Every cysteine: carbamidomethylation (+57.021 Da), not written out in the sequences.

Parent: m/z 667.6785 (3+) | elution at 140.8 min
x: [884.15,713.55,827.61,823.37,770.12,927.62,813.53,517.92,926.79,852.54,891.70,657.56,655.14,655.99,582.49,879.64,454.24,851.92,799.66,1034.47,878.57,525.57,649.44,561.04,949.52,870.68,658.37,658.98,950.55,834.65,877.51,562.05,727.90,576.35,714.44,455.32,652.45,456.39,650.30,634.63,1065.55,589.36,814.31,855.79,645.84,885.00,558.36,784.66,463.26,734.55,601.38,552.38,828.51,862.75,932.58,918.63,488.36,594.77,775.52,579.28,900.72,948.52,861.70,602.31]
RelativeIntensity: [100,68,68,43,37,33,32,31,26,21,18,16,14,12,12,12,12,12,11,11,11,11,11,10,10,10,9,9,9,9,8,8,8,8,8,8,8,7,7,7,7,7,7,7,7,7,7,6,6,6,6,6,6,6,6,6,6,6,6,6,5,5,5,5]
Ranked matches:
  FSLDLVYEPTAIFKDDK	very high, 99%
Chemical formula: C94H141N19O29 | Share of listed intensity explained: 44% | Backbone bonds with an ion: 9 of 16 | Observed mass: 2000.014 Da | Residues whose order the peaks leave open: V6-Y7, P9-I12, F13-D15, D16-K17
Interpreted peaks: 884.15: y(15)++, 713.55: y(12)++, 827.61: y(14)++, 770.12: y(13)++, 927.62: y(16)++, 517.92: y(9)++, 582.49: y(10)++, 1034.47: y(9)+, 870.68: b(15)++, 576.35: b(5)+, 652.45: y(5)+, 558.36: b(5)-H2O+, 463.26: b(4)+

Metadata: This one is from Magallana gigas. Proteolysis: trypsin. Precursor fragmentation: CID. MS2 resolution: low (0.5 m/z tolerance).